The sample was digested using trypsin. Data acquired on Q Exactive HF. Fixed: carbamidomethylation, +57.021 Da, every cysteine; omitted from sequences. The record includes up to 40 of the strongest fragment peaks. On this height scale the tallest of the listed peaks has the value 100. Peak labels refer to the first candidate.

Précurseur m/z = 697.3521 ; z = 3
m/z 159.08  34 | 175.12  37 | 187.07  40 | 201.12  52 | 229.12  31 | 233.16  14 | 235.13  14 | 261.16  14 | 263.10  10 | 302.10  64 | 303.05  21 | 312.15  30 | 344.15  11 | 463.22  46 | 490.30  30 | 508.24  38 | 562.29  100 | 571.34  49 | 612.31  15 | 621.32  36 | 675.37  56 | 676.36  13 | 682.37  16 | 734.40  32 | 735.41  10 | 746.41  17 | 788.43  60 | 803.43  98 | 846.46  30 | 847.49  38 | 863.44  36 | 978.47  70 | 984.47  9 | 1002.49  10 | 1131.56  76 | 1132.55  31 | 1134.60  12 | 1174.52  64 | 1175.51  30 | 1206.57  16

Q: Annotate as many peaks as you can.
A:
175.12	y1
463.22	y4
562.29	y5
675.37	y6
746.41	y7
803.43	y8
229.12	b2
612.31	b5
1002.49	b8
1174.52	b10
984.47	b8-H2O
201.12	a2
302.10	int. EDG

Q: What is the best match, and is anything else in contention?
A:
* DLVHFFNEDGLGAIVNSSR | 99%

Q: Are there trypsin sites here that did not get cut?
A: No, none.

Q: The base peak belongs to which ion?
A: That's y5 at m/z 562.29, in other words the last 5 residues (VNSSR), charge 1+.